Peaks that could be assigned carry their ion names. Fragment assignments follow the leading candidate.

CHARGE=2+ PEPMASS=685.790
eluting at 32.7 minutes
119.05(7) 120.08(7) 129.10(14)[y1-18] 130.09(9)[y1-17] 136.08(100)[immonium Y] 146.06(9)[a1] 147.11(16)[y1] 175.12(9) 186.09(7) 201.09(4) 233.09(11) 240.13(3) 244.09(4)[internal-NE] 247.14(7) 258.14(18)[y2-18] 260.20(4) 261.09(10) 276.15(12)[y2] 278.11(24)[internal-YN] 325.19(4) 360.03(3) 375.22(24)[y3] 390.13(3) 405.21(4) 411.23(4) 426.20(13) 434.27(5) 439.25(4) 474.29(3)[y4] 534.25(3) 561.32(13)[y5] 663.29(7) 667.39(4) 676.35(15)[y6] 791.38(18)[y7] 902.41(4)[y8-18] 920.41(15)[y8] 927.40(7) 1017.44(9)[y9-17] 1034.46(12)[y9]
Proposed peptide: [Acetyl]-MYNEDDSVVEK
Confidence: 0.99
PTMs: acetylation on the N-terminus | Formula: C57H87N13O24S | Calculated mass: 1369.5708 Da | Intensity explained: 71% | Bonds covered: 9 of 10 | Protein: Probable tubulin polyglutamylase TTLL2 (TTLL2, Q9BWV7) | Precursor neutral mass: 1369.565 Da | Residues the ladder does not order: M1-Y2

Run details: Sampled organism(s): Homo sapiens. Digested with trypsin. The spectra were recorded with HCD fragmentation.